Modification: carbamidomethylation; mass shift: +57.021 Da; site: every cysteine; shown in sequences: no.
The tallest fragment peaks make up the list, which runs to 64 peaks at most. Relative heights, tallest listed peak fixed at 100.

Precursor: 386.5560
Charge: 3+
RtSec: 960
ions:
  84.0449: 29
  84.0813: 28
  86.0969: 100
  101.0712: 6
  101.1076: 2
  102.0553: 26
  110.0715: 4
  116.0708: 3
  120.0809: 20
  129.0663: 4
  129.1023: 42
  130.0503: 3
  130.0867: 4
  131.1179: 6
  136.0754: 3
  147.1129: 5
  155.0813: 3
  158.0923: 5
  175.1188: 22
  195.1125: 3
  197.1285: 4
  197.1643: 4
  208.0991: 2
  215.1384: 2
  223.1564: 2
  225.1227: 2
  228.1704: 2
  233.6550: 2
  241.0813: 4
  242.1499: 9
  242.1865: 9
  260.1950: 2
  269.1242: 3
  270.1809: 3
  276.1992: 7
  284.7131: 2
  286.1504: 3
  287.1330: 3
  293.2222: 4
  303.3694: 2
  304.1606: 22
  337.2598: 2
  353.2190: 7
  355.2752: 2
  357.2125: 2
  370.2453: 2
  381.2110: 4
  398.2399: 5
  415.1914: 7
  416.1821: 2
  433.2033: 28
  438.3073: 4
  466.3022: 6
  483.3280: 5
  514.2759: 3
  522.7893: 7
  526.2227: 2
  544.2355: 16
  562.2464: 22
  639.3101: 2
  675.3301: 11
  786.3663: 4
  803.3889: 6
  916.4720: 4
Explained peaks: 86.0969 is immonium L/I, 84.0449 is immonium E-18, 84.0813 is immonium K-17, 433.2033 is y3, 102.0553 is immonium E, 562.2464 is y4, 175.1188 is y1, 304.1606 is y2, 544.2355 is y4-18, 675.3301 is y5, 242.1499 is internal-LQ, 242.1865 is b2, 522.7893 is y8^2+, 415.1914 is y3-18, 101.0712 is immonium Q, 803.3889 is y6, 466.3022 is b4-17, 483.3280 is b4, 158.0923 is y1-17, 786.3663 is y6-17, 916.4720 is y7, 514.2759 is y8-17^2+, 286.1504 is y2-18, 287.1330 is y2-17, 337.2598 is b3-18, 208.0991 is y3-18^2+, 101.1076 is immonium K, 370.2453 is internal-KLQ, 233.6550 is b4-17^2+
Candidates, best first: {"LKLQLEEER": 0.99}
Modifications: none; Elemental formula: C50H88N14O17; Theoretical neutral mass: 1156.6452 Da; Backbone bonds with an ion: 8 of 8; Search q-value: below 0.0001; Protein's organism: Homo sapiens; Residues whose order the peaks leave open: none

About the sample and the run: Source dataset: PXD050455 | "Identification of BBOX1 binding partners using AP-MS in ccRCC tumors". Source organism: Homo sapiens. Experimental condition: material: cell-derived xenograft tumor; extract: HA-agarose immunoprecipitate, tryptic digest. Digestion protease: trypsin. Tandem mass spectra were obtained on Q Exactive HF by means of HCD fragmentation.